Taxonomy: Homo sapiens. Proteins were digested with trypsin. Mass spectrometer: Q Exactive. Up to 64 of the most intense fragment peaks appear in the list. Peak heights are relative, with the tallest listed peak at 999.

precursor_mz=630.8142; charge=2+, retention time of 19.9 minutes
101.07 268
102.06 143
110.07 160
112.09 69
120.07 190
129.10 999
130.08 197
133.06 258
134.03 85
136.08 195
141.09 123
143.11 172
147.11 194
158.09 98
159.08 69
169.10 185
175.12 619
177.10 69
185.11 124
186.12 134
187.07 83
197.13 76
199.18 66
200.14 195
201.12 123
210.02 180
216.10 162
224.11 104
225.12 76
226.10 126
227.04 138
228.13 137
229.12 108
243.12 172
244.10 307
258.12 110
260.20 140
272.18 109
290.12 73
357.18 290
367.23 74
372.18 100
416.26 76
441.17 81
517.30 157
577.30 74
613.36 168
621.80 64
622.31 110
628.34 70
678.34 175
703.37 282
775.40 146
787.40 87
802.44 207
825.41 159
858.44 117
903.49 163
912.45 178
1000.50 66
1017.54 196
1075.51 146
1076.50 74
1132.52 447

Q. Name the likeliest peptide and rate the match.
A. DQNTVE[Carbamidomethyl]TLQR (90%)

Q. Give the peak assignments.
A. y1 at 175.12, y5 at 703.37, imm. Q at 101.07, y6 at 802.44, y8 at 1017.54, y7 at 903.49, a2 at 216.10, y4 at 517.30, prec-NH3²⁺ at 622.31, y1-NH3 at 158.09, b4-H2O at 441.17, y3 at 416.26, imm. R-NH3 at 112.09, y8-NH3 at 1000.50, prec-H2O²⁺ at 621.80